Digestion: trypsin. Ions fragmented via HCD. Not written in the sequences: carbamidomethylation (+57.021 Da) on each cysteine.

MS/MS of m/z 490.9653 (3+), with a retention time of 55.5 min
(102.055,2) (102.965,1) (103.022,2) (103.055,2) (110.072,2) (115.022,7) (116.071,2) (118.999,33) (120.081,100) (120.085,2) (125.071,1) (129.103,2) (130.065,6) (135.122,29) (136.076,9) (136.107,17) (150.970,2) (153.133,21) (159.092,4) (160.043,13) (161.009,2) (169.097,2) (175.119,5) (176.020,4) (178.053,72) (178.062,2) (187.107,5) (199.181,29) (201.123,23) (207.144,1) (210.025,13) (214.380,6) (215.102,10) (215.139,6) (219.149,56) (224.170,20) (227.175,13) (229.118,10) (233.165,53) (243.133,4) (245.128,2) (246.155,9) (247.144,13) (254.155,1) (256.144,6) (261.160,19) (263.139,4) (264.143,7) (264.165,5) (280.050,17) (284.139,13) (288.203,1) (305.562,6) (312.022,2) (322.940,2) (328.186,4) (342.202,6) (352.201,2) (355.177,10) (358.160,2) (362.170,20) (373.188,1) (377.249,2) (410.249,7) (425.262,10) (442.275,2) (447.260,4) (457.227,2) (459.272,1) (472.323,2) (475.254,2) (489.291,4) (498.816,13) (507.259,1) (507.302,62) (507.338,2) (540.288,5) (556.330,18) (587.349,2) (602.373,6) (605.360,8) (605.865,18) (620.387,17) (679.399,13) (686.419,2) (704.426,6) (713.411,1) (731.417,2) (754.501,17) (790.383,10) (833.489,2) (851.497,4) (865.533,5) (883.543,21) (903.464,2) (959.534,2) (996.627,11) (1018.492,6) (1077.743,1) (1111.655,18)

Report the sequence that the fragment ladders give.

The precursor m/z of 490.9653 at charge 3+ translates to a neutral mass of 1469.874 Da.

y ladder (C-terminus first), start = water + proton (19.018):
y1 153.133: +134.115 = K(+6.02)
y2 224.170: +71.037 = A
y3 410.249: +186.079 = W
y4 507.302: +97.053 = P
y5 620.387: +113.085 = L/I
y6 754.501: +134.114 = K(+6.02)
y7 883.543: +129.042 = E
y8 996.627: +113.084 = L/I
y9 1111.655: +115.028 = D
How far from the last y ion to MH+? 359.23 = residues left unassigned

The b ladder begins at 1.007 (a proton) and is read from the N-terminus:
b2 261.160: +260.153 = a gap, perhaps F + L/I
b4 475.254: +214.094 = a gap, perhaps D + V
b ion 851.497: +376.243 = residues left unassigned

b 261.160 plus y 1111.655 differs from the neutral mass plus two protons by 99.07 = V

The steps fix (260.153 Da)VDLEK[+6.0201]LPWAK[+6.0201], where a mass stands for residues that they leave open. Each L may be isoleucine.

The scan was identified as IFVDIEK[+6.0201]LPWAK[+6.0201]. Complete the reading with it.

IF weighs 260.152, for the gap of 260.153.
Peptide mass: 1469.868 Da (calculated).

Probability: 0.99
Assigned peaks: immonium E 102.055, immonium F 120.081, y1-H2O 135.122, y1-NH3 136.107, y1 153.133, immonium W 159.092, int VD-CO 187.107, int DI-CO 201.123, y2-NH3 207.144, int VD 215.102, int IE-CO 215.139, int FV-CO 219.149, y2 224.170, int DI 229.118, a2 233.165, int IE 243.133, int EK[+6.0201]-H2O 246.155, int FV 247.144, y4^2 254.155, int PW-CO 256.144, b2 261.160, int EK[+6.0201] 264.165, int PW 284.139, int VDI 328.186, int PWA 355.177, int DIE 358.160, int FVD 362.170, int IEK[+6.0201] 377.249, y3 410.249, y7^2 442.275, a4 447.260, int VDIE 457.227, b4 475.254, y4-H2O 489.291, y8^2 498.816, y4 507.302, y9^2 556.330, y10^2 605.865, y5 620.387, y11^2 679.399, y6 754.501, b7-H2O 833.489, b7 851.497, y7-H2O 865.533, y7 883.543, y8 996.627, y9 1111.655